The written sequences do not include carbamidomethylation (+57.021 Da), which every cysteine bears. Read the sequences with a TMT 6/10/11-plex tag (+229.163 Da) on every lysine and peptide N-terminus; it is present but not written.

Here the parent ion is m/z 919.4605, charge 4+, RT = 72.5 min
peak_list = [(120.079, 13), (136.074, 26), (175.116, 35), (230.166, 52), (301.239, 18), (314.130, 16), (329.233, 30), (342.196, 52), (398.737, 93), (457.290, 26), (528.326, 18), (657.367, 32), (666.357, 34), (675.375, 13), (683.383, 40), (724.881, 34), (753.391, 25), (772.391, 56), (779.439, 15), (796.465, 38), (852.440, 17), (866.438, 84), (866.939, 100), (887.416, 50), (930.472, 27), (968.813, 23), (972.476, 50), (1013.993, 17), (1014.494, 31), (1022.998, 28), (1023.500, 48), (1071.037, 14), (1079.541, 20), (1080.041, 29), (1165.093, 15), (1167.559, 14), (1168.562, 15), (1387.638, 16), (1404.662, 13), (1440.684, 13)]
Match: VQAEN[Deamidated]DFGKGPEPDTIIGYSGEDLPSAPRR
Match probability: 99%
Other contenders: none
Calculated monoisotopic mass: 3673.8630 Da; Matched intensity: 91%; Bonds covered: 16 of 29; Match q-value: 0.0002; Source protein: Neurofascin (Nfasc, Q810U3); Observed mass: 3673.813 Da
Ions assigned:
175.116: y1
683.383: y6
342.196: y6^2
796.465: y7
398.737: y7^2
1404.662: y13
329.233: b1
457.290: b2
528.326: b3
657.367: b4
772.391: b5
887.416: b6
724.881: b9^2
753.391: b10^2
866.438: b12^2
972.476: b14^2
1022.998: b15^2
1079.541: b16^2
666.357: y6-NH3
779.439: y7-NH3
1023.500: y9-NH3
1167.559: y11-NH3
1387.638: y13-NH3
1013.993: b15-H2O^2
1014.494: b15-NH3^2
301.239: a1
314.130: int PDT
120.079: imm F
136.074: imm Y
230.166: tag ion
866.939: b12^2 13C
1080.041: b16^2 13C
1168.562: y11-NH3 13C

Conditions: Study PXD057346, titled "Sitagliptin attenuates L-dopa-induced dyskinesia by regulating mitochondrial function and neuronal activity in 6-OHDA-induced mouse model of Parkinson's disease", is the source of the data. The sample was prepared from Mus musculus. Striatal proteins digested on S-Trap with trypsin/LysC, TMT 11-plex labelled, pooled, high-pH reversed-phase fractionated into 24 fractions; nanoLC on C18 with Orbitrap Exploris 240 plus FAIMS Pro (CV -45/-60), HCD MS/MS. Experimental condition: run type: fraction series; material: striatum; mixed conditions: vehicle + L-dopa and sitagliptin + L-dopa; fraction: fraction 09. Peptides were generated by digestion with trypsin. For these measurements the instrument was Orbitrap Exploris 240 and fragmentation was done by HCD.